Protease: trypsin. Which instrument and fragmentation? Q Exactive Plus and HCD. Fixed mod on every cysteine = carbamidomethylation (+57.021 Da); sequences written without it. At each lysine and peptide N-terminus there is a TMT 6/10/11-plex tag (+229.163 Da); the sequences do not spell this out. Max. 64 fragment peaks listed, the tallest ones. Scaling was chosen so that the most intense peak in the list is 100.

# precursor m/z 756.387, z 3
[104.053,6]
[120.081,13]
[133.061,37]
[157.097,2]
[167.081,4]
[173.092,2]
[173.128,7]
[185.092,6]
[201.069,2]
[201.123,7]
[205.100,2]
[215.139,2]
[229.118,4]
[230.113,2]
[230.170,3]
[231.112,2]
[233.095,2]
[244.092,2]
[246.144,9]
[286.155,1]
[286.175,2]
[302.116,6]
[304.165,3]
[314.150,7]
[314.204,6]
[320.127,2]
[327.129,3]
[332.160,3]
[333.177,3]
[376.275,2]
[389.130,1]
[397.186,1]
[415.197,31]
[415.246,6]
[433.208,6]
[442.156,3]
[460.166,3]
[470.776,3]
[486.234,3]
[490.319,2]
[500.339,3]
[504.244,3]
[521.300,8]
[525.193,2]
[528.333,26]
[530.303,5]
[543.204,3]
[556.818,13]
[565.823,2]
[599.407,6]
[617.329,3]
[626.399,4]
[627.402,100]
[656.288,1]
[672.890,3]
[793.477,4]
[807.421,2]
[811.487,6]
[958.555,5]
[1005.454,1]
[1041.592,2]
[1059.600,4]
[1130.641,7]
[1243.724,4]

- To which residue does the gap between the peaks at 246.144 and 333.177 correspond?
  Peak-to-peak difference 87.033; matches serine (S), residue mass 87.032.

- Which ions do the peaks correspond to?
  - imm M, 104.053
- imm F, 120.081
- y1, 133.061
- int. PS-CO, 157.097
- int. PS-H2O, 167.081
- int. TA, 173.092
- int. SL-CO, 173.128
- int. PS, 185.092
- int. SL, 201.123
- int. TM-CO, 205.100
- int. LT, 215.139
- y2-NH3, 229.118
- int. GAT, 230.113
- whole tag, 230.170
- int. TM, 233.095
- int. DGA, 244.092
- y2, 246.144
- int. TAL, 286.175
- int. TMS-H2O, 302.116
- int. PSF-H2O, 314.150
- int. TMS, 320.127
- int. PSF, 332.160
- y3, 333.177
- int. TDDG, 389.130
- b2, 415.246
- int. PSFT, 433.208
- a3, 500.339
- int. PSFTA, 504.244
- b3, 528.333
- a4, 599.407
- int. PSFTAL, 617.329
- b4, 627.402
- b6-H2O, 793.477
- b6, 811.487
- b7, 958.555
- b8-H2O, 1041.592
- b8, 1059.600
- b9, 1130.641
- b10, 1243.724

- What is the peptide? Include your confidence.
  GQLVPSFTALTDDGATMSLN
Certainty: confident

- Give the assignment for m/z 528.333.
  For m/z 528.333, the assignment is b3: the first 3 residues (GQL), charge 1+.